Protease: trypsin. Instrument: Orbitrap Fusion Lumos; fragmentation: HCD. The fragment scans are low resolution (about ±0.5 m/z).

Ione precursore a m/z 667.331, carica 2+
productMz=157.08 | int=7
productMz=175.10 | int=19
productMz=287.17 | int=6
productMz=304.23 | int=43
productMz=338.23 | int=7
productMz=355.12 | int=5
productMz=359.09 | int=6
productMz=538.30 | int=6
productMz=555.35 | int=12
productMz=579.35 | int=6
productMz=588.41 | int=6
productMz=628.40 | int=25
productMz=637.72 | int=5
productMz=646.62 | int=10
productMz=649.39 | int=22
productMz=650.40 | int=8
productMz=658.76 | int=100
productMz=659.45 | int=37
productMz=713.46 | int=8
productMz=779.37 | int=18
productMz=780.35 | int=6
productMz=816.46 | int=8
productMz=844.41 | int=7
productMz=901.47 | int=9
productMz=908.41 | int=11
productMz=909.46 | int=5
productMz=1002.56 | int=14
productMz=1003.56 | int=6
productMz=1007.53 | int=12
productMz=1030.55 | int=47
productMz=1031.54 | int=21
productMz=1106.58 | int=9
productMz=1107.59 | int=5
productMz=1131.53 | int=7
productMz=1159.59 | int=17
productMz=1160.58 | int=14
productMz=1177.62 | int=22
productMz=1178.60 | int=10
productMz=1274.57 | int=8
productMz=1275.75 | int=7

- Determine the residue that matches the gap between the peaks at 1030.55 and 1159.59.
  The spacing comes out at 129.04. That corresponds to glutamate (E), residue mass 129.04.

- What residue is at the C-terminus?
  That is arginine (R).

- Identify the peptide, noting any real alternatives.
  1. RAVVEASMGEER 99%

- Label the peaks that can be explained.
  658.76 -> precursor-H2O(2+); 1030.55 -> b10; 304.23 -> y2; 1177.62 -> y11; 1031.54 -> b10 iso1; 175.10 -> y1; 779.37 -> y7; 1159.59 -> b11; 1002.56 -> a10; 1007.53 -> y9; 555.35 -> b5; 908.41 -> y8; 1178.60 -> y11 iso1; 1106.58 -> y10; 901.47 -> b9; 713.46 -> b7; 816.46 -> a8; 1131.53 -> a11; 844.41 -> b8; 157.08 -> y1-H2O; 780.35 -> y7 iso1; 287.17 -> y2-NH3; 538.30 -> b5-NH3; 909.46 -> y8 iso1; 1107.59 -> y10 iso1

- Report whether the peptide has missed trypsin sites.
  The number of missed sites is 1: after R1.